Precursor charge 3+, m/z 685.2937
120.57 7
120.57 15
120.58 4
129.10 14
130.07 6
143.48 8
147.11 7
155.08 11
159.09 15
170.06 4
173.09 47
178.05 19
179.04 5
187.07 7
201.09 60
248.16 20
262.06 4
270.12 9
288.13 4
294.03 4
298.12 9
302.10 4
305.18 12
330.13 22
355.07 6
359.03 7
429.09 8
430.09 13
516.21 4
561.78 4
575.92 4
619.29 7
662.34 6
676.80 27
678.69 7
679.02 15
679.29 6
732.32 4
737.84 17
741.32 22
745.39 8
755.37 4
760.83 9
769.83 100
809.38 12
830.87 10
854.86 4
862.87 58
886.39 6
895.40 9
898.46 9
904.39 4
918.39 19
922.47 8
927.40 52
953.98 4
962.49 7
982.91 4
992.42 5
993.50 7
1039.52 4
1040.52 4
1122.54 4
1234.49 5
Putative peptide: AEEWGEDDEAIM(+15.99)K(+57.02)NDTK
Reliability: low, 50%
Could also be: AEEWGEDDEAIM(+15.99)KND(+57.02)TK, very low, 20%; something else, very low, 30%
The site of the modification is ambiguous.
Observed mass: 2052.859 Da
Labelled peaks for the first candidate: 147.11: y1 +K, 248.16: y2 +T, 662.34: y5 +K(+57.02)ND, 809.38: y6 +M(+15.99), 922.47: y7 +I, 993.50: y8 +A, 1122.54: y9 +E, 561.78: y9²⁺, 619.29: y10²⁺ +D, 676.80: y11²⁺ +D, 741.32: y12²⁺ +E, 769.83: y13²⁺ +G, 862.87: y14²⁺ +W, 927.40: y15²⁺ +E, 201.09: b2 +AE, 330.13: b3 +E, 516.21: b4 +W, 129.10: y1-H2O, 745.39: y6-CH4SO, 732.32: y12-H2O²⁺, 737.84: y13-CH4SO²⁺, 760.83: y13-H2O²⁺, 830.87: y14-CH4SO²⁺, 895.40: y15-CH4SO²⁺, 918.39: y15-H2O²⁺, 982.91: y16-H2O²⁺, 173.09: a2, 679.29: p-H2O³⁺, 187.07: internal GE, 302.10: internal GED, 159.09: immonium W

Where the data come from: The sample is from Caenorhabditis elegans. Proteolytic enzyme: trypsin. The instrument used was Orbitrap Ascend.